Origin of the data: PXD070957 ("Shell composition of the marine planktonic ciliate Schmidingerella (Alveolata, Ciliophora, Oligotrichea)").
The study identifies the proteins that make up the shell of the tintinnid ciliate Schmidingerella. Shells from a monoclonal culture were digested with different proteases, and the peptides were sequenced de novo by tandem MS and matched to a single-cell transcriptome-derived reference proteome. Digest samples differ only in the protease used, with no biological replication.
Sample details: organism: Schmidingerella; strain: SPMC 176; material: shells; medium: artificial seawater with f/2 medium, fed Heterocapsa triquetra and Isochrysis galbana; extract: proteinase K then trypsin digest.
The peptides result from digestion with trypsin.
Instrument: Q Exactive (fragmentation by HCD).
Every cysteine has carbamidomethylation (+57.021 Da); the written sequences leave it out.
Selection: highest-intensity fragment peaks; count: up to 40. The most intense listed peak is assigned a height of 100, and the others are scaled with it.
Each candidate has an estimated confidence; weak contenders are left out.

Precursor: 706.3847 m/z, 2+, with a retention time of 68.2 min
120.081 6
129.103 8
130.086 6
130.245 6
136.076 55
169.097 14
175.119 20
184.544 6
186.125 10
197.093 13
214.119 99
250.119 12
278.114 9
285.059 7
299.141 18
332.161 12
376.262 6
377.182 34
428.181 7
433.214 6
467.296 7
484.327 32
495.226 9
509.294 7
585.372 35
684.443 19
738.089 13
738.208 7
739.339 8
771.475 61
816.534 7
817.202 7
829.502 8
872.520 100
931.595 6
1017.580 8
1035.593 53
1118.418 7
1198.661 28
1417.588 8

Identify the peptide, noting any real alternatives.
VNYYTSVTPVLR - very strong, 99%

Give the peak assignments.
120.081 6 unassigned
129.103 8 unassigned
130.086 6 unassigned
130.245 6 unassigned
136.076 55 Imm-Y
169.097 14 unassigned
175.119 20 y1
184.544 6 unassigned
186.125 10 a2
197.093 13 b2-NH3
214.119 99 b2
250.119 12 int(NY-CO)
278.114 9 int(NY)
285.059 7 unassigned
299.141 18 unassigned
332.161 12 unassigned
376.262 6 unassigned
377.182 34 b3
428.181 7 int(YYT)
433.214 6 unassigned
467.296 7 y4-NH3
484.327 32 y4
495.226 9 unassigned
509.294 7 y9-H2O^2
585.372 35 y5
684.443 19 y6
738.089 13 unassigned
738.208 7 unassigned
739.339 8 unassigned
771.475 61 y7
816.534 7 unassigned
817.202 7 unassigned
829.502 8 unassigned
872.520 100 y8
931.595 6 unassigned
1017.580 8 y9-H2O
1035.593 53 y9
1118.418 7 unassigned
1198.661 28 y10
1417.588 8 unassigned